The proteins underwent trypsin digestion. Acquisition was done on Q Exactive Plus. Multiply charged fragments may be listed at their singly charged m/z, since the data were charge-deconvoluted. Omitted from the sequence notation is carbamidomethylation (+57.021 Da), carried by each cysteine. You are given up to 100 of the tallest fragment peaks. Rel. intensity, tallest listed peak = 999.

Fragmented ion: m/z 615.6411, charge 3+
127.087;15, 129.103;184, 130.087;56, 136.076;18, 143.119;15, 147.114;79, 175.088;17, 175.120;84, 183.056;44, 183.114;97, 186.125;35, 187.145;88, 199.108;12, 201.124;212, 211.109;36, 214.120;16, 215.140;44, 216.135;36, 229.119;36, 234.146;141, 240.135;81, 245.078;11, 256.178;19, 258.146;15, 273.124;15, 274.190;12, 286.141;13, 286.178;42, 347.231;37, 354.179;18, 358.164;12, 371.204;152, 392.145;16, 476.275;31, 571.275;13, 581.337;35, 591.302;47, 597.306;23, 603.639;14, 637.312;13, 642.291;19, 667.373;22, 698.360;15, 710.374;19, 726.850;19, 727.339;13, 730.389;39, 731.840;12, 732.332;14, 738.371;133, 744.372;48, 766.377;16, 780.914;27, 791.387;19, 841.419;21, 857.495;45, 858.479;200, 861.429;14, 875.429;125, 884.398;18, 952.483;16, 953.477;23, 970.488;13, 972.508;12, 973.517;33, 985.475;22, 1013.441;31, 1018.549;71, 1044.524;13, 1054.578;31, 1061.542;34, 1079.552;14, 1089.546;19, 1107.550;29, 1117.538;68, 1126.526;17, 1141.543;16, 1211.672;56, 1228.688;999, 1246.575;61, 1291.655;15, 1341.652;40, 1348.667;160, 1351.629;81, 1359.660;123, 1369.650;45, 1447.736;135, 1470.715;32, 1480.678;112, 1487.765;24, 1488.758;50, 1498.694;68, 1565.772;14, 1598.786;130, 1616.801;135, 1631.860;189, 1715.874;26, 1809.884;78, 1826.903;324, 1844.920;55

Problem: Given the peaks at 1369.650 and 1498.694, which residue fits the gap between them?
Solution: Taking the difference yields 129.044, in agreement with glutamate (E), residue mass 129.043.

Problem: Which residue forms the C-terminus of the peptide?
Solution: Lysine, written K.

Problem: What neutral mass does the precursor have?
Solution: The calculation (m/z − 1.00728) × 3 returns 1843.901 Da.

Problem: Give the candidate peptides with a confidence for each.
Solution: EVEKLENQHFDEISK
Posterior probability: 0.99

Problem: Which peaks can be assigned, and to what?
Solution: 129.103 (y1-18), 130.087 (y1-17), 147.114 (y1), 201.124 (a2), 211.109 (b2-18), 216.135 (y2-18), 229.119 (b2), 234.146 (y2), 347.231 (y3), 358.164 (b3), 392.145 (internal-FDE), 476.275 (y4), 581.337 (b5-18), 591.302 (y5), 710.374 (b6-18), 738.371 (y6), 875.429 (y7), 952.483 (b8-18), 970.488 (b8), 985.475 (y8-18), 1079.552 (a9), 1089.546 (b9-18), 1107.550 (b9), 1117.538 (y9), 1246.575 (y10), 1341.652 (y11-18), 1351.629 (b11-18), 1359.660 (y11), 1369.650 (b11), 1470.715 (y12-17), 1480.678 (b12-18), 1487.765 (y12), 1498.694 (b12), 1598.786 (y13-18), 1616.801 (y13), 1715.874 (y14), 1844.920 (p)

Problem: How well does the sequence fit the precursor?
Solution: With a calculated m/z of 615.6390, the error comes to +3.4 ppm.

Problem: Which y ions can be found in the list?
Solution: y1, y2, y3, y4, y5, y6, y7, y9, y10, y11, y12, y13 and y14.